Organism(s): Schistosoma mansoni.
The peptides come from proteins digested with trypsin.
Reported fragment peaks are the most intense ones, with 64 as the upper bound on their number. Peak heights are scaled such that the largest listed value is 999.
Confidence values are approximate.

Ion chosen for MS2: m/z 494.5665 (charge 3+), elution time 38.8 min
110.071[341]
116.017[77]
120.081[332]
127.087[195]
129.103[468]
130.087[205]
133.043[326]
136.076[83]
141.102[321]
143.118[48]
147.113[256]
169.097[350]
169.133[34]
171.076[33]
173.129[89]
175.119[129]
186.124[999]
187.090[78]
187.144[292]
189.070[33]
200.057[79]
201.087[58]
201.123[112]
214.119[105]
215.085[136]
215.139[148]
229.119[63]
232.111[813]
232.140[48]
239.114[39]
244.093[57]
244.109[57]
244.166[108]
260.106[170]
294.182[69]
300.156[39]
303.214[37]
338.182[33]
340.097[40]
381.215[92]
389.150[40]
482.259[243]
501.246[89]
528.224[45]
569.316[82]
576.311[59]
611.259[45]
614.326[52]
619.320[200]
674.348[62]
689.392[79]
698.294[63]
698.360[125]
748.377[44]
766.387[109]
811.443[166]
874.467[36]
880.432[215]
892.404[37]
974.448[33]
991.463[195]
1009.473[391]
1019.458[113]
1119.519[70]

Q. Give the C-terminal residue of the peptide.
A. K, that is, lysine.

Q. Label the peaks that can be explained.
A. 147.113: y1 +K, 294.182: y2 +F, 381.215: y3 +S, 482.259: y4 +T, 619.320: y5 +H, 766.387: y6 +F, 880.432: y7 +N, 1009.473: y8 +E, 214.119: b2 +NV, 129.103: y1-18, 130.087: y1-17, 748.377: y6-18, 991.463: y8-18, 698.294: b6-18, 186.124: a2, 201.123: int(VE-28), 229.119: int(VE), 232.111: int(VC[Carbamidomethyl]-28), 239.114: int(HT), 244.093: int(EN), 260.106: int(VC[Carbamidomethyl]), 389.150: int(C[Carbamidomethyl]VE), 528.224: int(ENFH), 110.071: imm(H), 120.081: imm(F), 133.043: imm(C(cam))

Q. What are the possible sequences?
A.
* NVC[Carbamidomethyl]VENFHTSFK, 0.99

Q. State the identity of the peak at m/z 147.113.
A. The signal at m/z 147.113 corresponds to y1, namely the last residue (K), charge 1+.